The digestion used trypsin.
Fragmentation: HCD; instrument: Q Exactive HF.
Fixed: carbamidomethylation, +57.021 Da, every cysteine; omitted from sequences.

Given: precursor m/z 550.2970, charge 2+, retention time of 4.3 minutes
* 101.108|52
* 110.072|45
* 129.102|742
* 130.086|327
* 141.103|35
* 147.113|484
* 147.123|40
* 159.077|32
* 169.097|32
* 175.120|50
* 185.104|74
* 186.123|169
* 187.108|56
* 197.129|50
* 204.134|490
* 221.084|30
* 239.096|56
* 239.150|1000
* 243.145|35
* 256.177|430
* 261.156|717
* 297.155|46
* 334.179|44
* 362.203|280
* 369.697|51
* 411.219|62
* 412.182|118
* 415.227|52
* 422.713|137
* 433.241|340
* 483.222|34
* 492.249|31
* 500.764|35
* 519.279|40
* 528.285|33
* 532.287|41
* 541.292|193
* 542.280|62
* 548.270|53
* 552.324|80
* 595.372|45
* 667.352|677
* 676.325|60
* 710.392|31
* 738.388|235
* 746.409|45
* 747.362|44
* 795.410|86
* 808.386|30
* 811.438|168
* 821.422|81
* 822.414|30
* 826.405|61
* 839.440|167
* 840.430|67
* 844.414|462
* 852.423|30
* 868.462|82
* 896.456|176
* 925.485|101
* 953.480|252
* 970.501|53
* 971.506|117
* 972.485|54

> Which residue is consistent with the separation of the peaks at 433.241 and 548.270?
A residue mass of 115.027, that of aspartate (D), matches the observed gap of 115.029.

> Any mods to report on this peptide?
No.

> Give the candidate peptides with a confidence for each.
VRPAGADATGGK - 0.99

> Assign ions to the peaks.
imm(K) = 101.108, y1-H2O = 129.102, y1-NH3 = 130.086, int PA-CO = 141.103, y1 = 147.113, int TG = 159.077, int PA = 169.097, y2-H2O = 186.123, y2-NH3 = 187.108, y2 = 204.134, b2-NH3 = 239.150, y3-H2O = 243.145, b2 = 256.177, y3 = 261.156, int PAGA = 297.155, b7²⁺ = 334.179, y4 = 362.203, b8²⁺ = 369.697, b9-H2O²⁺ = 411.219, int PAGAD = 412.182, y5-H2O = 415.227, y10²⁺ = 422.713, y5 = 433.241, int PAGADA = 483.222, y11-NH3²⁺ = 492.249, y11²⁺ = 500.764, precursor-H2O²⁺ = 541.292, y6 = 548.270, b6 = 552.324, b7 = 667.352, y8 = 676.325, a8 = 710.392, b8 = 738.388, y9 = 747.362, a9 = 811.438, b9-H2O = 821.422, b9-NH3 = 822.414, y10-H2O = 826.405, b9 = 839.440, y10 = 844.414, a10 = 868.462, b10 = 896.456, a11 = 925.485, b11 = 953.480

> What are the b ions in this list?
b2, b6, b7, b8, b9, b10 and b11.

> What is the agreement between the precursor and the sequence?
Compared with the calculated m/z (550.2964), the error amounts to +1.2 ppm.